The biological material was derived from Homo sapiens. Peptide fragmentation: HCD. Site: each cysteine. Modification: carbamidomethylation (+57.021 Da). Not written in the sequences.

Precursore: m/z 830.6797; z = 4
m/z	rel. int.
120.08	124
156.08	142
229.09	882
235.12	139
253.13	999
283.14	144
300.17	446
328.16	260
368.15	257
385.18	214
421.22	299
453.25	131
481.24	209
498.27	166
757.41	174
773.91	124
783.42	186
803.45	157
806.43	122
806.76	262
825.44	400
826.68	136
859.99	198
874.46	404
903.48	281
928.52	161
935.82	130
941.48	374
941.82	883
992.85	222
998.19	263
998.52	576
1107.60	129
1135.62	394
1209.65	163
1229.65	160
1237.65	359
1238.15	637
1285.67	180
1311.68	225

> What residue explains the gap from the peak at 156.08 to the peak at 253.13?
The residue mass of proline (P) is 97.05, which matches the gap of 97.05.

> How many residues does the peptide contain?
33 residues long.

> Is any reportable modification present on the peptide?
No.

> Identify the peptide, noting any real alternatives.
* GGNVGINSFGFGGSNVHIILRPNTQPPPAPAPH | 0.99

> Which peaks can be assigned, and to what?
- y2+, 253.13
- y27+++ isotope, 941.82
- b3+, 229.09
- y24++ isotope, 1238.15
- y29+++ isotope, 998.52
- a4+, 300.17
- y25+++, 874.46
- y24+++, 825.44
- y22++, 1135.62
- y27+++, 941.48
- y24++, 1237.65
- y4+, 421.22
- y26+++, 903.48
- y29+++, 998.19
- y23+++ isotope, 806.76
- b4+, 328.16
- b5-NH3+, 368.15
- b5+, 385.18
- b6-NH3+, 481.24
- y16++, 859.99
- y8+, 783.42
- y22+++, 757.41
- b6+, 498.27
- y17++, 928.52
- y15++, 803.45
- y1+, 156.08
- y2-H2O+, 235.12
- immonium F, 120.08
- y23+++, 806.43

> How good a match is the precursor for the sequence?
m/z calculated: 830.6825. Resulting error: -3.4 ppm.

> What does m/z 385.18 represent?
m/z 385.18 is identified as b5+, representing the first 5 residues (GGNVG), charge 1+.

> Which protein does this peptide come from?
Fatty acid synthase (FASN, P49327), residues 385 to 417.

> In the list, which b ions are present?
b3, b4, b5 and b6.